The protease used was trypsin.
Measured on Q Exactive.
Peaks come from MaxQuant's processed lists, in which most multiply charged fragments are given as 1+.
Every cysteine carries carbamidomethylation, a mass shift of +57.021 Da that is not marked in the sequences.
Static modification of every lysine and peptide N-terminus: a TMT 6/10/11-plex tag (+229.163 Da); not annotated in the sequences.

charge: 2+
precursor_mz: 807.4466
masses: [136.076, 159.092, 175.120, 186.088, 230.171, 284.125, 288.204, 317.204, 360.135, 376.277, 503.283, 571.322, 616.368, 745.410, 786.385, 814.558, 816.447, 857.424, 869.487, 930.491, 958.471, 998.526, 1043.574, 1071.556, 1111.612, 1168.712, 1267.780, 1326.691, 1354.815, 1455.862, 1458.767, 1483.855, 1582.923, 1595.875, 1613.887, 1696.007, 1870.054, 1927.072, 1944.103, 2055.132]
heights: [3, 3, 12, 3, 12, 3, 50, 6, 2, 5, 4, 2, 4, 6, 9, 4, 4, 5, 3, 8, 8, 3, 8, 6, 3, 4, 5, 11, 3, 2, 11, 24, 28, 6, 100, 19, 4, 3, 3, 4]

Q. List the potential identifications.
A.
* SWLEANLPADIR - 99%

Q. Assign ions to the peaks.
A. 159.092 = Imm-W; 175.120 = y1; 230.171 = intact tag; 284.125 = int. PAD; 288.204 = y2; 317.204 = b1; 503.283 = b2; 571.322 = y5; 616.368 = b3; 745.410 = b4; 816.447 = b5; 869.487 = y8; 930.491 = b6; 998.526 = y9; 1043.574 = b7; 1111.612 = y10; 1326.691 = b10; 1613.887 = prec

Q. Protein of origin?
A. Acyl-CoA dehydrogenase (H16_A1067, Q0KCR3), residues 18 to 29.

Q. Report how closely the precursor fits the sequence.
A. Theoretical m/z = 807.4461, thus error = +0.7 ppm.

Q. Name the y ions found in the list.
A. y1, y2, y5, y8, y9 and y10.

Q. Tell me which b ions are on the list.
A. b1, b2, b3, b4, b5, b6, b7 and b10.